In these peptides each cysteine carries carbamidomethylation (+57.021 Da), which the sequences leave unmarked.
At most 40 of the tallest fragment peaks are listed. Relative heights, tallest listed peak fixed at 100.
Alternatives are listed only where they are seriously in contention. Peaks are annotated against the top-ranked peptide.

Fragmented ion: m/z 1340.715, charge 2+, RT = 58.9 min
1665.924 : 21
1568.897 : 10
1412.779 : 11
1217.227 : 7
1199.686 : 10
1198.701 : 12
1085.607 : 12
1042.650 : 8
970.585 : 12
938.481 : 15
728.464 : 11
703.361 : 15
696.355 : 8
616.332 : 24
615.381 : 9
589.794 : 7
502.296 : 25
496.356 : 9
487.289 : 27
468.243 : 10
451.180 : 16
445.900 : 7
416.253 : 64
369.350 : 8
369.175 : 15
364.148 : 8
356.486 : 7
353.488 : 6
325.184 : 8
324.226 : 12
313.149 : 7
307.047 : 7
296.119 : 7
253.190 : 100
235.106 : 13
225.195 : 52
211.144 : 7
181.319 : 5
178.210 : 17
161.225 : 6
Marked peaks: 502.296: y5, 615.381: y6 +L, 728.464: y7 +L, 970.585: y9 +LE, 1085.607: y10 +D, 1198.701: y11 +I, 1412.779: y13 +DV, 1568.897: y15 +GV, 1665.924: y16 +P, 253.190: b2 +[+26.0157]-IL, 416.253: b3 +Y, 487.289: b4 +A, 616.332: b5 +E, 703.361: b6 +S, 225.195: a2, 235.106: int. YA, 313.149: int. PTN, 364.148: int. YAE, 369.175: int. PGVD, 451.180: int. YAES, 468.243: int. PGVDV
First choice: [+26.0157]-ILYAESPTNPGVDVIDLELLGNIAK
Est. probability: 90%
Theoretical neutral mass: 2679.4371 Da
Cleavages seen: 14 of 24
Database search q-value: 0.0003
Source protein: O-succinylhomoserine sulfhydrylase (metZ, A5FJU8)
Location: 150-174
Protein's organism: Flavobacterium johnsoniae

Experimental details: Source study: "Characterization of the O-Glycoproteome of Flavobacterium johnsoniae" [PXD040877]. Source organism: Flavobacterium johnsoniae UW101. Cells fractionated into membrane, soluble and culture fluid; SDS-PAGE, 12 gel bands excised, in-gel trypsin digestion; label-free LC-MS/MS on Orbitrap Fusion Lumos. The sample: strain: UW101; material: soluble fraction; extract: SDS-PAGE gel bands, trypsin digest. Enzyme used for proteolysis: trypsin. Which instrument? Orbitrap Fusion Lumos.